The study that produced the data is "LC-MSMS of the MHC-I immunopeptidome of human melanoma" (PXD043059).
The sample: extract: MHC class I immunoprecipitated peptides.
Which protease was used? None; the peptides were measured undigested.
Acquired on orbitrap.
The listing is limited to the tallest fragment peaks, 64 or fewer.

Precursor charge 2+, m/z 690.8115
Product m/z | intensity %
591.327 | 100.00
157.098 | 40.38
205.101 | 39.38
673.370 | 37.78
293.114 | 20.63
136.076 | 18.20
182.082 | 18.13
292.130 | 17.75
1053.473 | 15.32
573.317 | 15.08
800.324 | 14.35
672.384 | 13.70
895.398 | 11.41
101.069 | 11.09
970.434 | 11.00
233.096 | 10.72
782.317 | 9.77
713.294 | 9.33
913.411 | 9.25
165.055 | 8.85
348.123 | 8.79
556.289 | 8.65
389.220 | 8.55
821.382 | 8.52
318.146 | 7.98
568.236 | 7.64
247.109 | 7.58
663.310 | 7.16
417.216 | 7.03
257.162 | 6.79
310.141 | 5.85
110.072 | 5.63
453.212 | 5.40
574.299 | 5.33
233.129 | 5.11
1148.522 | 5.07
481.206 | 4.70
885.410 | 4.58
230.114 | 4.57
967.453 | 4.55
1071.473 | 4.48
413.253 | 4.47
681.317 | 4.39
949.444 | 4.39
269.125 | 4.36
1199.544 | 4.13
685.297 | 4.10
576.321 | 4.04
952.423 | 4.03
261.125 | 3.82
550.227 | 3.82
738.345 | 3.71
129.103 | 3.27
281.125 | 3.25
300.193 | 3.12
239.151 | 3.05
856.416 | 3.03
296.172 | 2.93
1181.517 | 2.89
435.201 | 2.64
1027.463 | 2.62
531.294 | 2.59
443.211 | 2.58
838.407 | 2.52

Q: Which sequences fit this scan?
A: TMDLDHSIGTQY [firm, 99%]

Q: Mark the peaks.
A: imm. H at 110.072, imm. Y at 136.076, y1 at 182.082, a2 at 205.101, b2 at 233.096, y2-H2O at 292.130, y2-NH3 at 293.114, y2 at 310.141, b3 at 348.123, int. LDHS at 453.212, int. DLDH at 481.206, a6 at 685.297, b6 at 713.294, b7-H2O at 782.317, b7 at 800.324, a8 at 885.410, b8-H2O at 895.398, b8 at 913.411, b9-H2O at 952.423, b9 at 970.434, b10-H2O at 1053.473, b10 at 1071.473, y10 at 1148.522, b11-H2O at 1181.517, b11 at 1199.544

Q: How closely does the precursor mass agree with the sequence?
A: The calculated value is m/z 690.8086, and the resulting error is +4.1 ppm.

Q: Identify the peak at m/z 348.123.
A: m/z 348.123 represents b3, namely the first 3 residues (TMD), charge 1+.